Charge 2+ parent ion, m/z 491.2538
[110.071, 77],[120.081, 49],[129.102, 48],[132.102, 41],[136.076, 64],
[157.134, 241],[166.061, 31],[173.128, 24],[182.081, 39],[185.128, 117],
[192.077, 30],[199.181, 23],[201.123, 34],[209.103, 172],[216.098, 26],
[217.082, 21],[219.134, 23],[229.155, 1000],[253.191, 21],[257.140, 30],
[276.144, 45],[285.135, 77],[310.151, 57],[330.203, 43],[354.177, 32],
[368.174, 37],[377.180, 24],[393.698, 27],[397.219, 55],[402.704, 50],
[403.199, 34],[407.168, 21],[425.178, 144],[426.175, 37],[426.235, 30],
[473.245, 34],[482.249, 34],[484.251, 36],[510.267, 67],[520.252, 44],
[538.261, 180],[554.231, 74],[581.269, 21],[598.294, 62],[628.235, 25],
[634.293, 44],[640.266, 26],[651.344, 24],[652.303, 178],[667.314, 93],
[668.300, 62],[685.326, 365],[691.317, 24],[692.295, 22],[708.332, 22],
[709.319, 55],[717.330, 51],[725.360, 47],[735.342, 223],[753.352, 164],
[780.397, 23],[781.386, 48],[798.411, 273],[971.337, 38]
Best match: AHTDINTPL
Confidence: 0.99
PTMs: none | Chemical formula: C42H68N12O15 | Calculated monoisotopic mass: 980.4927 Da | Bonds covered: 7 of 8 | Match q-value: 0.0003 | From protein: Arginase-1 (ARG1, P05089) | Residues: 125-133 | Organism: Homo sapiens | Precursor neutral mass: 980.493 Da | Order not fixed by the main ion series: A1-H2
What each peak is: 110.07: immonium H | 132.10: y1 | 209.10: b2 | 216.10: internal NT | 217.08: internal TD | 229.16: y2 | 310.15: b3 | 330.20: y3 | 368.17: b7-H2O²⁺ | 377.18: b7²⁺ | 407.17: b4-H2O | 425.18: b4 | 426.24: y4-H2O | 482.25: p-H2O²⁺ | 510.27: a5 | 520.25: b5-H2O | 538.26: b5 | 634.29: b6-H2O | 652.30: b6 | 725.36: a7 | 735.34: b7-H2O | 753.35: b7

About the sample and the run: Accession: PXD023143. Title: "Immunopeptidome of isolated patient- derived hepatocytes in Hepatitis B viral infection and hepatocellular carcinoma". Sampled organism(s): Homo sapiens. Sample conditions: extract: HLA-I bound peptides (immunoprecipitation). Take into account that no protease digestion was applied to these peptides. Spectra from Orbitrap Fusion Lumos, fragmentation method HCD.